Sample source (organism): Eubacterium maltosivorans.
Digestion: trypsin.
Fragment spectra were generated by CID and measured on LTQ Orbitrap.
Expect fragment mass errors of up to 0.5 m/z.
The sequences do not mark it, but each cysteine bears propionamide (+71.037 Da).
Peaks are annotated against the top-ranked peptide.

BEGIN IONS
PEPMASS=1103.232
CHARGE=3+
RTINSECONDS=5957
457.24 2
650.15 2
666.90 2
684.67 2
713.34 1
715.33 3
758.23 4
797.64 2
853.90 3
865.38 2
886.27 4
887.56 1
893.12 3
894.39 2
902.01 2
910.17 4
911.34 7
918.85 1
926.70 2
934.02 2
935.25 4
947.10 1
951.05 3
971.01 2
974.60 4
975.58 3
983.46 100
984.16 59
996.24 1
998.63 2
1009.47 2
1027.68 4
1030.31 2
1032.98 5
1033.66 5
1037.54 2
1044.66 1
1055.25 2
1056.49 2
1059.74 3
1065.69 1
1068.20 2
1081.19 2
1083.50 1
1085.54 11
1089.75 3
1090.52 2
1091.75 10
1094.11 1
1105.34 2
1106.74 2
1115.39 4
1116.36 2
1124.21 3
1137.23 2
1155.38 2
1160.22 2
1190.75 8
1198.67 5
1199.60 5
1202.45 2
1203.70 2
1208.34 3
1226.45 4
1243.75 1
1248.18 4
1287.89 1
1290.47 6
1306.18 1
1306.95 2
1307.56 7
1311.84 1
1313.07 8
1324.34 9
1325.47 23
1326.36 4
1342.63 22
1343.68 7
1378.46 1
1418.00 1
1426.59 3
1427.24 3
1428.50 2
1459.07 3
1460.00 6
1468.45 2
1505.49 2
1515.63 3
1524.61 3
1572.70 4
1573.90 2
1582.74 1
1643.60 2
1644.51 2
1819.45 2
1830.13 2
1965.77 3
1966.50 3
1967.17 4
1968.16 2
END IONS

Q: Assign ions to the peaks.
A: [(911.34, "y_8"), (1290.47, "y_11 +SYE"), (886.27, "y_16^2+"), (1965.77, "y_18 +PP"), (983.46, "y_18^2+"), (1032.98, "y_19^2+ +V"), (1089.75, "y_20^2+ +L"), (1198.67, "y_22^2+ +SM"), (1342.63, "b_13"), (1524.61, "b_29^2+"), (1226.45, "b_12-NH3"), (1324.34, "b_13-H2O"), (1325.47, "b_13-NH3"), (1190.75, "b_23-NH3^2+"), (1326.36, "b_13-NH3 M+1"), (1343.68, "b_13 M+1")]

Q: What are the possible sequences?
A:
  QVGGDKVEVSMLVPPGAESHSYEPTPQDIIK (prob. 0.99)

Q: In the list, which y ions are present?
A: y8, y11, y16, y18, y19, y20 and y22.

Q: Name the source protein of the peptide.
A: Zinc ABC transporter substrate-binding protein (CPZ25_015310, A0A4P9CAK8), residues 54 to 84.